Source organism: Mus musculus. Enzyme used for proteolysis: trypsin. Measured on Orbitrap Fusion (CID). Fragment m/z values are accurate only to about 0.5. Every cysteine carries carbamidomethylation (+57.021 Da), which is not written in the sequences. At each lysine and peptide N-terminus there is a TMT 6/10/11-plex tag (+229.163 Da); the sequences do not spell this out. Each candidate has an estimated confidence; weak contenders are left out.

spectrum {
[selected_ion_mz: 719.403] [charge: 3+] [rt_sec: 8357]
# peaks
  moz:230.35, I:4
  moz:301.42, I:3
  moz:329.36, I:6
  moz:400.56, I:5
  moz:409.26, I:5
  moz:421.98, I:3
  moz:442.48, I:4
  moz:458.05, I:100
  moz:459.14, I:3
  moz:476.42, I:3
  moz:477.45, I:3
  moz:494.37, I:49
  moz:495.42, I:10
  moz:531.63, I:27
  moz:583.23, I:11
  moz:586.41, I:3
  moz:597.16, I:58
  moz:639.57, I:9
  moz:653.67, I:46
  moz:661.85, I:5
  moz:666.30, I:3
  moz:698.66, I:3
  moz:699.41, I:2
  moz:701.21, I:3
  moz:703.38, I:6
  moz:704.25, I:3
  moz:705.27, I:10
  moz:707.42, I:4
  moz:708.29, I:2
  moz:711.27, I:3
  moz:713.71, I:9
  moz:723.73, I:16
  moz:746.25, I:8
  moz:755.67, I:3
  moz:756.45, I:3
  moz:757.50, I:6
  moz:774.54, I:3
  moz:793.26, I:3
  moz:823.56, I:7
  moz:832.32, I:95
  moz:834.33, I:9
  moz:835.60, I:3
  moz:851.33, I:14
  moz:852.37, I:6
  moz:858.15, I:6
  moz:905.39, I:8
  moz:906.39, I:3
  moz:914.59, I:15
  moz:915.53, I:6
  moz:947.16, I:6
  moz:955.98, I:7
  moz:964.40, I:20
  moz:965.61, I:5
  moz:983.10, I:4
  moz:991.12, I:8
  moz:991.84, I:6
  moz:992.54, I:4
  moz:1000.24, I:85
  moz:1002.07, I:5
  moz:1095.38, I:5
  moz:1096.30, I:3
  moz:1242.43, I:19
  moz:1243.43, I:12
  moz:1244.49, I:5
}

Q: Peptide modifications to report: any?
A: No modification to report.

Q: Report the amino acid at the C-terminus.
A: Arginine [R].

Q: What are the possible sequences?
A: VIKDFMIQGGDFTAR
Certainty: very strong, 99%

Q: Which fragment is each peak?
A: 442.48: b2; 458.05: b4^2; 494.37: y4; 495.42: y4+i; 531.63: b5^2; 597.16: b6^2; 653.67: b7^2; 666.30: y6; 705.27: y7-18; 713.71: precursor-18^3; 774.54: b10^2; 832.32: b11^2; 834.33: y8-17; 851.33: y8; 852.37: y8+i; 858.15: y13^2; 905.39: b12^2 or y14-18^2; 914.59: b4 or y14^2; 955.98: b13^2; 964.40: y9; 1095.38: y10; 1096.30: y10+i; 1242.43: y11; 1243.43: y11+i